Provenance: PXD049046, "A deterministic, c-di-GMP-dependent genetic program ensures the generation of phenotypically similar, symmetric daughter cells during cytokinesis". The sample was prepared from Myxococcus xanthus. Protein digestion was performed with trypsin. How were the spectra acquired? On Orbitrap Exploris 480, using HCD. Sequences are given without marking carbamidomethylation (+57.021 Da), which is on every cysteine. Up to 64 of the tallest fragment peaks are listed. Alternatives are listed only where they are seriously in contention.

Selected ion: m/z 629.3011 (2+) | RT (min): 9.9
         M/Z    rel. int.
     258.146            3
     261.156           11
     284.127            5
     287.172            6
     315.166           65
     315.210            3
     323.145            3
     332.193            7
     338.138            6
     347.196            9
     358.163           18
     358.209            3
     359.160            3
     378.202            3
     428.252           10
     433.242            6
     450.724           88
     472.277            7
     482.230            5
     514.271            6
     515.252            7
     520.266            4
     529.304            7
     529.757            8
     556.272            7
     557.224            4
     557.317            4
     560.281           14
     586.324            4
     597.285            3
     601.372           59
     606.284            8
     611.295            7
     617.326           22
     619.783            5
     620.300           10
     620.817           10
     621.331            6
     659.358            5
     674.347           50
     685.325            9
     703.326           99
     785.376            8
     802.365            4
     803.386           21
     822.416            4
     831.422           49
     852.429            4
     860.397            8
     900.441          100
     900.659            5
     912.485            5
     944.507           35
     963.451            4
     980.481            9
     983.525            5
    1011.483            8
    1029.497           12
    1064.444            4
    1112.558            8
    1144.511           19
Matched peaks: 900.441 y10; 450.724 y10++; 315.166 y4-NH3; 674.347 y8; 617.326 y7; 803.386 y9; 1144.511 y12; 358.163 b3; 261.156 y3; 620.300 precursor-H2O++; 1011.483 y11-H2O; 785.376 y9-H2O; 515.252 y11++; 332.193 y4; 433.242 y5; 284.127 int(PEG)
Potential peptides: {"IDEPEGPSTAGGK": "confident"}
Mods: none
Calculated mass: 1256.5885 Da
Share of listed intensity explained: 48%
Cleavages seen: 9 of 12
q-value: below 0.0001
Likely interfering peptide: SNIIKPGSDAEK (2+), giving 428.252 b4; 703.326 y7; 831.422 y8; 912.485 b9; 944.507 y9; 1112.558 b11